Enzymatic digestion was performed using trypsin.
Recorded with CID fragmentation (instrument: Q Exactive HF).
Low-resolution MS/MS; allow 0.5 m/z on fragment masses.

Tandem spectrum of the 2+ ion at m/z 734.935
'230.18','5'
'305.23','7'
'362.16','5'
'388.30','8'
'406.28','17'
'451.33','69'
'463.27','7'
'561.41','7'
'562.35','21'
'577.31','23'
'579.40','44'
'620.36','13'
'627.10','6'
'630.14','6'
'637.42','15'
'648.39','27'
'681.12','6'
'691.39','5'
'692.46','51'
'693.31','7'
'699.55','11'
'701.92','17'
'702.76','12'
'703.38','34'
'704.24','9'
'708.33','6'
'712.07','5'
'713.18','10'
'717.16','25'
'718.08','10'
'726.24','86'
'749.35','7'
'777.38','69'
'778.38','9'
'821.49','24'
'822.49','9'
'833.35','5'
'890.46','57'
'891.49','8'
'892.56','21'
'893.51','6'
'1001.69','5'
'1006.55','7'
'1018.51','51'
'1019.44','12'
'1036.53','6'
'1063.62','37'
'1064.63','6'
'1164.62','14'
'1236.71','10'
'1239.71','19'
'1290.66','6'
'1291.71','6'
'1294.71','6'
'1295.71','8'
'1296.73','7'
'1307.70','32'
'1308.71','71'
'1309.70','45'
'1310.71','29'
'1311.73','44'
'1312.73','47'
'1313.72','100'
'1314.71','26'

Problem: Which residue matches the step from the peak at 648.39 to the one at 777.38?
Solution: The match is glutamate (E): gap 128.99, residue mass 129.04.

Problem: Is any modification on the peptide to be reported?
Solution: Yes. Modification entry: a TMTpro tag on the N-terminus and a TMTpro tag on K8.

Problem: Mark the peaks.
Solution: 406.28: b(1); 451.33: y(1); 463.27: b(2); 561.41: y(2)-H2O; 562.35: y(2)-NH3; 577.31: b(3); 579.40: y(2); 620.36: a(4); 648.39: b(4); 692.46: y(3); 693.31: y(3) isotope; 726.24: prec-H2O(2+); 749.35: a(5); 777.38: b(5); 778.38: b(5) isotope; 821.49: y(4); 822.49: y(4) isotope; 890.46: b(6); 891.49: b(6) isotope; 892.56: y(5); 893.51: y(5) isotope; 1006.55: y(6); 1018.51: b(7); 1019.44: b(7) isotope; 1063.62: y(7); 1064.63: y(7) isotope

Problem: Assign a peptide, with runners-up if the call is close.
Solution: (+304.21)-TGNAEIQK(+304.21) (confident)

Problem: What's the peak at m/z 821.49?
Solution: m/z 821.49, ion y(4), the last 4 residues (EIQK), charge 1+.

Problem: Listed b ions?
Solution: b1, b2, b3, b4, b5, b6 and b7.